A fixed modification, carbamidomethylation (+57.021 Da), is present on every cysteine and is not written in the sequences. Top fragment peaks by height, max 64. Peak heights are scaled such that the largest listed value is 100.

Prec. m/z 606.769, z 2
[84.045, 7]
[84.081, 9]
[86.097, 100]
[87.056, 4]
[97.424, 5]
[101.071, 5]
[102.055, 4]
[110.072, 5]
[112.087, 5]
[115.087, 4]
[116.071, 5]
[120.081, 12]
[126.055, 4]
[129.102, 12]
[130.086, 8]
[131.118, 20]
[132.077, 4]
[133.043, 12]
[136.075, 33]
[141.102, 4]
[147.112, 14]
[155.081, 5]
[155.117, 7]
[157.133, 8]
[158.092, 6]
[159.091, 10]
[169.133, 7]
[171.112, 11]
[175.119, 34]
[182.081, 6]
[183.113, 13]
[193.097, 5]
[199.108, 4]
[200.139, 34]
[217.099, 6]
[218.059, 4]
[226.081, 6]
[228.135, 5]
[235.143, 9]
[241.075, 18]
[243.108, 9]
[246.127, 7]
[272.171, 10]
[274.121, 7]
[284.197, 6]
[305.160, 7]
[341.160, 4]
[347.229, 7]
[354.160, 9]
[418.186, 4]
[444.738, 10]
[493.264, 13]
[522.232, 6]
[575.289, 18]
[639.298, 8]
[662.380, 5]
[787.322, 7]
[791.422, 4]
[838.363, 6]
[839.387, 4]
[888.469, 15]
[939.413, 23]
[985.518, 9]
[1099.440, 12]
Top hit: ICTCRPGWY
Confidence in the match: medium
Measured neutral mass: 1211.523 Da
Explained peaks: 86.097 imm(L/I); 136.075 imm(Y); 939.413 y7; 133.043 imm(C(cam)); 1099.440 y8; 159.091 imm(W); 274.121 b2; 246.127 a2; 838.363 y6; 182.081 y1; 522.232 y4; 112.087 imm(R-NH3); 418.186 int. TCR; 341.160 int. PGW

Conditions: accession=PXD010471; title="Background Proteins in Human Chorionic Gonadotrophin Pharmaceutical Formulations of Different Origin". Species sampled: Homo sapiens. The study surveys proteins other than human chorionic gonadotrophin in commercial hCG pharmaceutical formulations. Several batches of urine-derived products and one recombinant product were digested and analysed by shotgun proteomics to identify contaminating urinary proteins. Digestion enzyme: trypsin. Tandem mass spectra were obtained on Q Exactive by means of HCD fragmentation.